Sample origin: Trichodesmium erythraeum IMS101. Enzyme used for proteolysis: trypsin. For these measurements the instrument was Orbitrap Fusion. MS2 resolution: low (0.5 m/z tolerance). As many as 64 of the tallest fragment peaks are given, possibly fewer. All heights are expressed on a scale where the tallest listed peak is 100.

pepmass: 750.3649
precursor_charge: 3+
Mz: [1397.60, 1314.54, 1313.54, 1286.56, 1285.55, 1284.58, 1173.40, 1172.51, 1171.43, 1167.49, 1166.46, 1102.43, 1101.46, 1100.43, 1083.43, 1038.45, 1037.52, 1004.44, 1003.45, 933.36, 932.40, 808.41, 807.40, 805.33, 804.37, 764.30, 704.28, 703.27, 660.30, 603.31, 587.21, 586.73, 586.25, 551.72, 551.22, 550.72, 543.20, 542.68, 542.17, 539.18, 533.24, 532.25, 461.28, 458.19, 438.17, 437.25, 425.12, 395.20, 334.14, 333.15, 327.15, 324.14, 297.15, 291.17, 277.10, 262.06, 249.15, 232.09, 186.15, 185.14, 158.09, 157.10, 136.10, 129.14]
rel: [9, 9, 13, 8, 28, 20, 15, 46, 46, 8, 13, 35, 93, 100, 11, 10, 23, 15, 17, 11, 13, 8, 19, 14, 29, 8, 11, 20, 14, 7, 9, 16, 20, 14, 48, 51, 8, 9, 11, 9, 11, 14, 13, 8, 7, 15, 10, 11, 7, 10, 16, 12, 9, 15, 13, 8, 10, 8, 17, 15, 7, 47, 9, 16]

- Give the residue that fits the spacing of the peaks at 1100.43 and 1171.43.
  Gap of 71.00 observed, consistent with residue mass 71.04 for alanine (A).

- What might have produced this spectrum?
  AIENTC(cam)YIIAPAQTGNHYGR
Match confidence: 0.99

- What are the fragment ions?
  1100.43 y10, 550.72 y10 2+, 157.10 a2 or y1-H2O, 1171.43 y11, 804.37 y7, 1284.58 y12, 586.25 y11 2+, 703.27 y6, 1003.45 y9, 185.14 b2, 805.33 y7 iso1, 532.25 y4, 932.40 y8, 1083.43 y10-NH3, 704.28 y6 iso1, 395.20 y3, 136.10 immonium Y, 1397.60 y13, 232.09 y2

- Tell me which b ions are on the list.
  b2.

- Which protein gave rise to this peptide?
  Nitrilase/cyanide hydratase and apolipoprotein N-acyltransferase (Tery_1632, Q115B6), residues 199 to 218.

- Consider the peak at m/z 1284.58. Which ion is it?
  Peak at m/z 1284.58, assigned y12: the last 12 residues (IAPAQTGNHYGR), charge 1+.